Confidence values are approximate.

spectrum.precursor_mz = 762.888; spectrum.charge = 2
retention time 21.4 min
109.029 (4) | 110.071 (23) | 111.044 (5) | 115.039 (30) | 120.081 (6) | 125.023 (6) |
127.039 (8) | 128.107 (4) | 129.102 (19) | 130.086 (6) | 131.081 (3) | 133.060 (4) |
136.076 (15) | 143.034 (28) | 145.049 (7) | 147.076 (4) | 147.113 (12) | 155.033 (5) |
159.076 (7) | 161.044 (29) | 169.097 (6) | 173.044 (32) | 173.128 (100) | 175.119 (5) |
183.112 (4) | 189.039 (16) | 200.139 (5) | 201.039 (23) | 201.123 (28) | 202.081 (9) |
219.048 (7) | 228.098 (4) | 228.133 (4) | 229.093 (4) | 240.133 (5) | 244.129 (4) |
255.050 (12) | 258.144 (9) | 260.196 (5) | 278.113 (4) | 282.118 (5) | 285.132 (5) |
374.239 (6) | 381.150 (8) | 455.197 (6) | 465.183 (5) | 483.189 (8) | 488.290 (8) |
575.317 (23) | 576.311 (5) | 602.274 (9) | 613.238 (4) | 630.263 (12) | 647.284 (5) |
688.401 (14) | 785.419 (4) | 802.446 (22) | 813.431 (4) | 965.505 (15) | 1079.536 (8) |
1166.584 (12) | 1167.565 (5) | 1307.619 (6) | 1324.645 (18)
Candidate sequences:
- TVGTSNYNLSNNIK (confidence 99%)
PTMs: none
Molecular formula: C64H105N19O24
Monoisotopic mass: 1523.7580 Da
Share of listed intensity explained: 51%
Backbone bonds with an ion: 12 of 13
Source protein: HECT-type E3 ubiquitin transferase (PF3D7_0826100, Q8IB94)
Position in protein: 3760-3773
Species: Plasmodium falciparum
Measured neutral mass: 1523.761 Da
Assignments: 147.113 y1, 260.196 y2, 374.239 y3, 488.290 y4, 575.317 y5, 688.401 y6, 802.446 y7, 965.505 y8, 1079.536 y9, 1166.584 y10, 1324.645 y12, 201.123 b2, 258.144 b3, 129.102 y1-H2O, 130.086 y1-NH3, 785.419 y7-NH3, 1307.619 y12-NH3, 183.112 b2-H2O, 240.133 b3-H2O, 173.128 a2, 131.081 int(GT-CO), 159.076 int(GT), 200.139 int(NL-CO), 202.081 int(SN), 228.133 int(NL), 229.093 int(NN), 278.113 int(NY), 136.076 immonium Y

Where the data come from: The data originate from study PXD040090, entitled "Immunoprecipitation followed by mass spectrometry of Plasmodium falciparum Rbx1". The sample comes from Plasmodium falciparum 3D7. Experimental condition: treatment: Myc-Trap immunoprecipitation; extract: anti-Myc immunoprecipitate eluate. The proteins were cleaved with trypsin. The spectra come from Q Exactive HF, and fragmentation was by HCD.